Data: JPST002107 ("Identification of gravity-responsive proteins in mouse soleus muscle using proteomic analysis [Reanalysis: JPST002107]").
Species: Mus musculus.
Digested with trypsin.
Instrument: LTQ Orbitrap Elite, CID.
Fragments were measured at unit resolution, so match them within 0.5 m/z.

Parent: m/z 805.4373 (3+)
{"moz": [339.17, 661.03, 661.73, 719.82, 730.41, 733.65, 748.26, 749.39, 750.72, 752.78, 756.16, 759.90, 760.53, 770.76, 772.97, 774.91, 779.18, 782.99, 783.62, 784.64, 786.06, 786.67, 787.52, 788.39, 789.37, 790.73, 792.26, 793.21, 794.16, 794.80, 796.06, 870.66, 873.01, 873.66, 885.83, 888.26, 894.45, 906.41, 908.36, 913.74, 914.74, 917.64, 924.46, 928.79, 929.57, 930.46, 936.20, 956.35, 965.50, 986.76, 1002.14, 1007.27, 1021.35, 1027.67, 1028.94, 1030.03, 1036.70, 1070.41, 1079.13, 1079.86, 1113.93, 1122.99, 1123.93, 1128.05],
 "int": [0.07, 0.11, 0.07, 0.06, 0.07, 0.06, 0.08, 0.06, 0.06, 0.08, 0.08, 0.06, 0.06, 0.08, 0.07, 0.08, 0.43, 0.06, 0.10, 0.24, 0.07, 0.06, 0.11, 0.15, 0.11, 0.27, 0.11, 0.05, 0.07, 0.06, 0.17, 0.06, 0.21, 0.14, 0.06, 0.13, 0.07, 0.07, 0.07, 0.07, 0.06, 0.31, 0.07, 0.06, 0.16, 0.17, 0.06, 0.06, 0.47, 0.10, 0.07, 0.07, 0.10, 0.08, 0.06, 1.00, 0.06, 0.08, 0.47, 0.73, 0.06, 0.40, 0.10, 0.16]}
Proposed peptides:
#1 [Carbamidomethyl]-LSVEALNSLTGEFKGKYYPLK (30%)
#2 other (70%)
Measured neutral mass: 2413.290 Da
Annotation: 784.64 (b7), 873.01 (y15^2+), 929.57 (y16^2+), 965.50 (y17^2+), 1030.03 (y18^2+ or b18^2+), 1079.13 (y19^2+), 1122.99 (y20^2+)